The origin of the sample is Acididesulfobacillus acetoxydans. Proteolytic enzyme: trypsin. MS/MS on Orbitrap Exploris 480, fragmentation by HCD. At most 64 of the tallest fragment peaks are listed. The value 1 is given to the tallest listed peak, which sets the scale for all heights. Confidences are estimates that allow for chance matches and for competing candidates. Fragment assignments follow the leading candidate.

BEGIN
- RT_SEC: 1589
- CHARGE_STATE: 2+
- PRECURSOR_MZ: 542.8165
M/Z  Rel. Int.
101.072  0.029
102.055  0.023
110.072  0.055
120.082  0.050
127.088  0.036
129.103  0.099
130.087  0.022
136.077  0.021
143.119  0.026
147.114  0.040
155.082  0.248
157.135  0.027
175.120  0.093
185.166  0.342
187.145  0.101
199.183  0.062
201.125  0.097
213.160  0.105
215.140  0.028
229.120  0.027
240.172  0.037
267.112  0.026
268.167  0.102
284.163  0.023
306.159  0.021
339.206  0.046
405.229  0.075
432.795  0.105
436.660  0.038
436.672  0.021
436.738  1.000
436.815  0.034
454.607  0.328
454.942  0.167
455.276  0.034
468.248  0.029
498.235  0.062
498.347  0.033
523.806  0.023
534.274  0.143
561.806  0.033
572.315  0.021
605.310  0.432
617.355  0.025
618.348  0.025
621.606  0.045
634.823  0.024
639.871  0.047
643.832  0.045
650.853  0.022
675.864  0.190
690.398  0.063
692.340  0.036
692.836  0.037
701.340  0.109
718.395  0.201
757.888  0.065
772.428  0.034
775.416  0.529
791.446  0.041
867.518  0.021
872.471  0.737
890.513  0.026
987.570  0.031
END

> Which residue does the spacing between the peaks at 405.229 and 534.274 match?
The gap comes to 129.045. The residue that fits is glutamate (E), residue mass 129.043.

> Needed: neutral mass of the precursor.
The calculation (m/z − 1.00728) × 2 returns 1083.618 Da.

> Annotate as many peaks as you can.
102.055: imm E | 127.088: int(PG-CO) | 155.082: int(PG) | 175.120: y1 | 185.166: a2 | 201.125: int(EV-CO) | 213.160: b2 | 229.120: int(EV) | 268.167: int(PGI) | 306.159: y2 | 339.206: int(PGIA) | 405.229: y3 | 436.738: y8++ | 468.248: int(PGIAE) | 534.274: y4 | 605.310: y5 | 718.395: y6 | 775.416: y7 | 872.471: y8

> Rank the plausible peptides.
IVPGIAEVMR (99%)

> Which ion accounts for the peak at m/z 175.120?
The peak at m/z 175.120 comes from y1, that is, the last residue (R), charge 1+.

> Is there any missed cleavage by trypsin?
No missed sites.

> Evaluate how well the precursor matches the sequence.
The computed m/z is 542.8128; the error is therefore +6.8 ppm.